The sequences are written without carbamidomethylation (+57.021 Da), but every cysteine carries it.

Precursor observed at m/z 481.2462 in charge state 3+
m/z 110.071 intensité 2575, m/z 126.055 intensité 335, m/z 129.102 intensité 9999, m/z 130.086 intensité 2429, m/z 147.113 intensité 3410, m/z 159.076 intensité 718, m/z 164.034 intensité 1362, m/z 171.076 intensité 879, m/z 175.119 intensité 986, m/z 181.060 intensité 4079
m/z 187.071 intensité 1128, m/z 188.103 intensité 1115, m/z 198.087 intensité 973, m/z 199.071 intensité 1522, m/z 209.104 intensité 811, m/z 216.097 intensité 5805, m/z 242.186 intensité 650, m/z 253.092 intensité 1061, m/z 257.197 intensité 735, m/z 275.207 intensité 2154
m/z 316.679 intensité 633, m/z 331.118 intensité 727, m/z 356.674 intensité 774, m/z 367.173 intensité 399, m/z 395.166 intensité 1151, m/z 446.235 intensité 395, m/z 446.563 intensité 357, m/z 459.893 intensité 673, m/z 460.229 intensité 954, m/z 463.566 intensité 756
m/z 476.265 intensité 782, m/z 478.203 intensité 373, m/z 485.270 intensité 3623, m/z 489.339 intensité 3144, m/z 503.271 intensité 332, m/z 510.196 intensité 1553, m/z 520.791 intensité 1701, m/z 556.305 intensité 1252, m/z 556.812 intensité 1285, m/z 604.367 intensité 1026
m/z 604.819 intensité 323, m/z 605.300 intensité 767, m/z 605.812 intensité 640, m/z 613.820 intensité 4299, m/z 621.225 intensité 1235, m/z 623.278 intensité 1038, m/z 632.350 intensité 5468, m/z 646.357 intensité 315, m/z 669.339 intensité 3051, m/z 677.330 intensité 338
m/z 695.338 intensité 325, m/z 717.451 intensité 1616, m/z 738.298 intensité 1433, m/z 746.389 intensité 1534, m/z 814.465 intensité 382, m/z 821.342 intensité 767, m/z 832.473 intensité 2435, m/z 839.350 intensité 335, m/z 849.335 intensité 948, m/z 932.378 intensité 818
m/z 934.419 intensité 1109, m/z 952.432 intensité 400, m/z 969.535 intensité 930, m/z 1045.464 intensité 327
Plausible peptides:
  SQDAAHDLDTLKK, 0.99
Mods: none
Calculated mass: 1440.7209 Da
Error: -2.8 ppm
Share of listed intensity explained: 66%
Bonds covered: 10 of 12
Organism: Homo sapiens
Residues whose order the peaks leave open: S1-Q2, T10-L11
Fragment annotation:
y1	147.113
y2	275.207
y4	489.339
y5	604.367
y6	717.451
y7	832.473
y8	969.535
y8²⁺	485.270
y9²⁺	520.791
y10²⁺	556.305
y11²⁺	613.820
b2	216.097
y1-H2O	129.102
y1-NH3	130.086
y2-H2O	257.197
y7-H2O	814.465
y8-H2O²⁺	476.265
y11-H2O²⁺	604.819
y12-NH3²⁺	669.339
b2-H2O	198.087
b2-NH3	199.071
b8-NH3	821.342
a2	188.103
internal DA-CO	159.076
internal DA	187.071
internal AH	209.104
internal LK	242.186
internal HD	253.092
internal DAAH	395.166
immonium H	110.071
y10²⁺ 13C	556.812

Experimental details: Taxon: Homo sapiens. Fragment ions were generated by HCD.